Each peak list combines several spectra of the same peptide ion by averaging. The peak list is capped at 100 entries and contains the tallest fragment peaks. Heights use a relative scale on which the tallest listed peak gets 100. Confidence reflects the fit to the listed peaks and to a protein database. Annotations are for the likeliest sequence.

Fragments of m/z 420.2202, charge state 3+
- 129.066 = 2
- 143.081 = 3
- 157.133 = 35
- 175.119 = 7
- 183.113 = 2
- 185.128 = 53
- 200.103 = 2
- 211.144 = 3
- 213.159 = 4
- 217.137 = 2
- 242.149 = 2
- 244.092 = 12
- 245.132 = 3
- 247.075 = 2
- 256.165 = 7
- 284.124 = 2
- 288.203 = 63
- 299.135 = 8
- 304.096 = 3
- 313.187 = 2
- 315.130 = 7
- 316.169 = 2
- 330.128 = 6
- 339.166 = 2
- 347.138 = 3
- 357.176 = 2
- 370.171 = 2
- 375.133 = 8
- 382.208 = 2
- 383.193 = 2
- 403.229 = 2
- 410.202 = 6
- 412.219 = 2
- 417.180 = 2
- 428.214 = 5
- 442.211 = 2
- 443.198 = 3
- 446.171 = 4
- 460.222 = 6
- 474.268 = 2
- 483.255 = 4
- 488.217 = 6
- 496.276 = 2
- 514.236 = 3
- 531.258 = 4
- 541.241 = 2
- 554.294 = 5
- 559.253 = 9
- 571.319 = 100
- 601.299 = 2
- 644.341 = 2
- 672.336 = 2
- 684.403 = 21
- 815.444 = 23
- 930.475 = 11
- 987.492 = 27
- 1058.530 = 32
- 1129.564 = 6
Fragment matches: 175.119 = y1 +R, 288.203 = y2 +L, 403.229 = y3 +D, 474.268 = y4 +A, 571.319 = y5 +P, 684.403 = y6 +I, 185.128 = b2 +LA, 256.165 = b3 +A, 313.187 = b4 +G, 428.214 = b5 +D, 554.294 = y5-NH3, 410.202 = b5-H2O, 157.133 = a2, 129.066 = internal AG, 143.081 = internal AA, 200.103 = internal AAG, 211.144 = internal IP, 244.092 = internal AGD, 284.124 = internal PAD, 315.130 = internal AAGD
Peptide call: LAAGDM(ox)IPADLR (99%)
Modified residues: oxidation on M6 | Molecular formula: C53H91N15O18S | Calculated mass: 1257.6387 Da | Cleavages seen: 10 of 11

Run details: The sample was obtained from Escherichia coli. Fragmentation = HCD.